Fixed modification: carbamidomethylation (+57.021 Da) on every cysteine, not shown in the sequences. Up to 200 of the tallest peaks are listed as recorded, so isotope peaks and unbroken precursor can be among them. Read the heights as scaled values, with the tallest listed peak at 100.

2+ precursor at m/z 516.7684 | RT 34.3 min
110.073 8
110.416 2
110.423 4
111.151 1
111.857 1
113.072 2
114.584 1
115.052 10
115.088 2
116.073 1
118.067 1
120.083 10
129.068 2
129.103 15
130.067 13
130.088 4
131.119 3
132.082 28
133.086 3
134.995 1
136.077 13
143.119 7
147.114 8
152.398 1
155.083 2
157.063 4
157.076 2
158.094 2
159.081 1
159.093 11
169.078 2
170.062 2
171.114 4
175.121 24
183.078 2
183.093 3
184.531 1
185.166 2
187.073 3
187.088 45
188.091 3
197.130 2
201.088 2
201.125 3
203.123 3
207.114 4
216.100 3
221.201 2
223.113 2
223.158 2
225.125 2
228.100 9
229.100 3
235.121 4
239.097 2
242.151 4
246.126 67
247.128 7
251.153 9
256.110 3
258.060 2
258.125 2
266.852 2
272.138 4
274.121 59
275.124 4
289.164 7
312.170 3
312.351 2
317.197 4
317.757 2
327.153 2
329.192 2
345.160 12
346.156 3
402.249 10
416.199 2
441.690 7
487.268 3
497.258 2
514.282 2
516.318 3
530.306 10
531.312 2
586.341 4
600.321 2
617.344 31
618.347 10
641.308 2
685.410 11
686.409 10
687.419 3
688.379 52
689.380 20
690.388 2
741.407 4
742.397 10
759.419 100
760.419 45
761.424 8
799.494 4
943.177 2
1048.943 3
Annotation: 175.121 y1+; 289.164 y2+; 402.249 y3+; 530.306 y4+; 617.344 y5+; 688.379 y6+; 759.419 y7+; 274.121 b2+; 345.160 b3+; 416.199 b4+; 158.094 y1-NH3+; 272.138 y2-NH3+; 600.321 y5-NH3+; 741.407 y7-H2O+; 742.397 y7-NH3+; 256.110 b2-H2O+; 327.153 b3-H2O+; 246.126 a2+; 216.100 internal-SQ; 242.151 internal-QI; 258.125 internal-WA; 159.093 W immonium; 247.128 a2+ isotope; 275.124 b2+ isotope; 531.312 y4+ isotope; 618.347 y5+ isotope; 689.380 y6+ isotope; 690.388 y6+ 2nd isotope; 760.419 y7+ isotope; 761.424 y7+ 2nd isotope
Sequence: SWAASQINR [99%]
Modifications: none
Formula: C44H69N15O14
Calculated mass: 1031.5148 Da
Mass error: +7.2 ppm
Protein: ER membrane protein complex subunit 2 (EMC2, Q15006)

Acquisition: In terms of species, the sample is from Homo sapiens. Method used for fragmentation: HCD.